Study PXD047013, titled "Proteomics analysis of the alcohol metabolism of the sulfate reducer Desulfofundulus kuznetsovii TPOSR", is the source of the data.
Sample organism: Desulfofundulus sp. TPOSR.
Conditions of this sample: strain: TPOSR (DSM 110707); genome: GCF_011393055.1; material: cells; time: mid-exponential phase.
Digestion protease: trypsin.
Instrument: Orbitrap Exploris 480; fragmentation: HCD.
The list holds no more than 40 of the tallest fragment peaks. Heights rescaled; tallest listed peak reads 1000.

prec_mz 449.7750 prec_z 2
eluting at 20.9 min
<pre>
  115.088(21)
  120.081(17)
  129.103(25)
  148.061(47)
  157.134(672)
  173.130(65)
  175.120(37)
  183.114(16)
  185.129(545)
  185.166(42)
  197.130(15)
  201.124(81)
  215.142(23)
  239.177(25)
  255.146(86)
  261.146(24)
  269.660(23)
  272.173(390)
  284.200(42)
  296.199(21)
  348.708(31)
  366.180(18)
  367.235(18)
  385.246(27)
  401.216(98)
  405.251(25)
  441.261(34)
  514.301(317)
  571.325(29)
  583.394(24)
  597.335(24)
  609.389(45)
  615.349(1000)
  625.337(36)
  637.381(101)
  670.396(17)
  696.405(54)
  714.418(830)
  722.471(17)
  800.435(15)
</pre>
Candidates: {"ALVTLEPR": "secure"}
Mods: none | Theoretical neutral mass: 897.5284 Da | Precursor mass error: +7.9 ppm | Bond coverage: 6 of 7 | Measured neutral mass: 897.535 Da
Ions assigned:
m/z 615.349: y5+
m/z 714.418: y6+
m/z 157.134: a2+
m/z 185.129: b2+
m/z 272.173: y2+
m/z 514.301: y4+
m/z 401.216: y3+
m/z 255.146: y2-NH3+
m/z 201.124: VT internal
m/z 173.130: VT-CO internal
m/z 696.405: y6-H2O+
m/z 284.200: b3+
m/z 175.120: y1+
m/z 441.261: precursor-NH3++
m/z 348.708: y6-H2O++
m/z 385.246: b4+
m/z 405.251: y7-H2O++
m/z 597.335: y5-H2O+
m/z 215.142: TL internal
m/z 367.235: b4-H2O+
m/z 183.114: VT-H2O internal
m/z 197.130: TL-H2O internal